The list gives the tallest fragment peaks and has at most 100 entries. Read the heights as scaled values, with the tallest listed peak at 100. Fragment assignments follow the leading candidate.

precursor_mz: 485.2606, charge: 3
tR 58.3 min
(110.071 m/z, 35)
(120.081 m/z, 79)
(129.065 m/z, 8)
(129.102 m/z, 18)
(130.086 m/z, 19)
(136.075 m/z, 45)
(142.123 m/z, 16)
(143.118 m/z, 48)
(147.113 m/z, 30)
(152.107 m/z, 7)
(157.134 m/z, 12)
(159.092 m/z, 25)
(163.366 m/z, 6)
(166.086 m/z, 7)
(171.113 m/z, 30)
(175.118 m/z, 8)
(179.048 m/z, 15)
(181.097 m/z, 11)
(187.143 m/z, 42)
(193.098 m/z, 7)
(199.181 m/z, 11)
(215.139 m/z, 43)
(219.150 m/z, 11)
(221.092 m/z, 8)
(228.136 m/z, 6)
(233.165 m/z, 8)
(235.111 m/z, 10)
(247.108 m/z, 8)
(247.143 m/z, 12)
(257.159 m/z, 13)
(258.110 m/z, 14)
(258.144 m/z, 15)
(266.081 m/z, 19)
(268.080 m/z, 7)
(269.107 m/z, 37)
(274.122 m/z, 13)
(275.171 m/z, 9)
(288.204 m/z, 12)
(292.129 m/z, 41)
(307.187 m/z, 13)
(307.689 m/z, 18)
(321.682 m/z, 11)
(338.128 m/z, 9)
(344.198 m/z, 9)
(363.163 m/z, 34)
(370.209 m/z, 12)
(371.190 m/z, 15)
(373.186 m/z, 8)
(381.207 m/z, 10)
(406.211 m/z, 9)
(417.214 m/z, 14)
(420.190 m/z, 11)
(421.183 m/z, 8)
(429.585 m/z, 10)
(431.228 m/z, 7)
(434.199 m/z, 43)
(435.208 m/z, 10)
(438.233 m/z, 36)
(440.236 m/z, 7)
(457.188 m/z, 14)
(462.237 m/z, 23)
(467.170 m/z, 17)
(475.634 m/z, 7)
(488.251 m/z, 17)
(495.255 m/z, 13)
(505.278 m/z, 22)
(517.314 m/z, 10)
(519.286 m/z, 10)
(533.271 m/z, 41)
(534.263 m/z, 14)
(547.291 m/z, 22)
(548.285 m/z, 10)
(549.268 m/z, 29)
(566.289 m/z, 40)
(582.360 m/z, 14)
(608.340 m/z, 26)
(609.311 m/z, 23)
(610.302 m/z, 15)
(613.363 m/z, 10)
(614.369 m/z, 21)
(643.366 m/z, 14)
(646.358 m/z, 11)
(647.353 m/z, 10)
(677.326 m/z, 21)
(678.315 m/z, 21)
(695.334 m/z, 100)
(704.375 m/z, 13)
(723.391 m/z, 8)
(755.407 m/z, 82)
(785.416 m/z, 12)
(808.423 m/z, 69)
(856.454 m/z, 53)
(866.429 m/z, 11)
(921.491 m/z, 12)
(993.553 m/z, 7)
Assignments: 147.113 -> y1 +K, 275.171 -> y2 +Q, 438.233 -> y3 +Y, 566.289 -> y4 +Q, 695.334 -> y5 +E, 808.423 -> y6 +L, 921.491 -> y7 +L, 171.113 -> b2 +VA, 228.136 -> b3 +G, 462.237 -> b5 +YA, 533.271 -> b6 +A, 646.358 -> b7 +L, 129.102 -> y1-H2O, 130.086 -> y1-NH3, 257.159 -> y2-H2O, 258.144 -> y2-NH3, 548.285 -> y4-H2O, 549.268 -> y4-NH3, 677.326 -> y5-H2O, 678.315 -> y5-NH3, 488.251 -> y8-NH3++, 373.186 -> b4-H2O, 143.118 -> a2, 505.278 -> a6, 292.129 -> internal AGY, 363.163 -> internal AGYA, 371.190 -> internal LEQ, 420.190 -> internal QYQ, 136.075 -> imm Y
Putative peptide: VAGYAALLEQYQK - 99%
Mods: none | Molecular formula: C67H104N16O20 | Calculated monoisotopic mass: 1452.7613 Da | Precursor error: -0.9 ppm | Source protein: Alpha-soluble NSF attachment protein (NAPA, P54920) | Location: 168-180 | Species: Homo sapiens | Measured neutral mass: 1452.760 Da

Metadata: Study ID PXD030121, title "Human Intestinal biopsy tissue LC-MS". Organism: Homo sapiens. Sample conditions: material: colon biopsy tissue; clinical group: severe ulcerative colitis; treatment: none (no infliximab history). Cleaved with trypsin. Spectra from Orbitrap Exploris 480, fragmentation method HCD.